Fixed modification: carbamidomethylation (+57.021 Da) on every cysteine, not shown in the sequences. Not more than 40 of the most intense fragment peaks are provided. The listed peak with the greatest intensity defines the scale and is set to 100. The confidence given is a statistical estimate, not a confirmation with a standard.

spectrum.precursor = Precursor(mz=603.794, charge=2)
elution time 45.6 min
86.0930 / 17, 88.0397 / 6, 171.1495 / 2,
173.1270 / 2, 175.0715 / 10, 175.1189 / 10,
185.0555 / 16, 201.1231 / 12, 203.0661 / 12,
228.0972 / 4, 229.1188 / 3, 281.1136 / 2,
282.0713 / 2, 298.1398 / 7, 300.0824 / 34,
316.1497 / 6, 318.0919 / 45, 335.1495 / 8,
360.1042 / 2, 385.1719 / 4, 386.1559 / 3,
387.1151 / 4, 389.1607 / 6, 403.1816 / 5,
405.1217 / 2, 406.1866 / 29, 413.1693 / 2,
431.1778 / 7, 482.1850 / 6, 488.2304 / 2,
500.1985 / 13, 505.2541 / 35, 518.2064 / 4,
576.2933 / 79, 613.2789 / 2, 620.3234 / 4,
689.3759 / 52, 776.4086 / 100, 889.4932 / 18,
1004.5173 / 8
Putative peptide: DSDLSLAVACR
Match probability: 99%
Close rivals: nothing close
PTMs: only the fixed ones | Theoretical neutral mass: 1205.5710 Da | Bond coverage: 9 of 10 | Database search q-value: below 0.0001 | Source protein: UBC core domain-containing protein (SMACR_04345, A0A8S9A0L8) | Residues: 18-28 | Organism: Sordaria macrospora | Order taken from the database: D1-S2
Identified fragments:
88.0397 → a1
173.1270 → int. LS-CO
175.0715 → a2
175.1189 → y1
185.0555 → b2-H2O
201.1231 → int. LS
203.0661 → b2
229.1188 → int. DL
298.1398 → int. SDL-H2O
300.0824 → b3-H2O
316.1497 → int. SDL
318.0919 → b3
335.1495 → y2
389.1607 → y3-NH3
403.1816 → a4
406.1866 → y3
413.1693 → b4-H2O
431.1778 → b4
488.2304 → y4-NH3
500.1985 → b5-H2O
505.2541 → y4
518.2064 → b5
576.2933 → y5
613.2789 → b6-H2O
689.3759 → y6
776.4086 → y7
889.4932 → y8
1004.5173 → y9

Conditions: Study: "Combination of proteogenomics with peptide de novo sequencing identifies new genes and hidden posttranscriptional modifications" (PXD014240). The sample was obtained from Sordaria macrospora. Experimental condition: strain: R19027 (wild type); genotype: wild type; genome: PRJNA391581; material: mycelium; time: 7 days; medium: BMM liquid medium; method: trypsin digestion, pH 8. Protease for the digest: trypsin.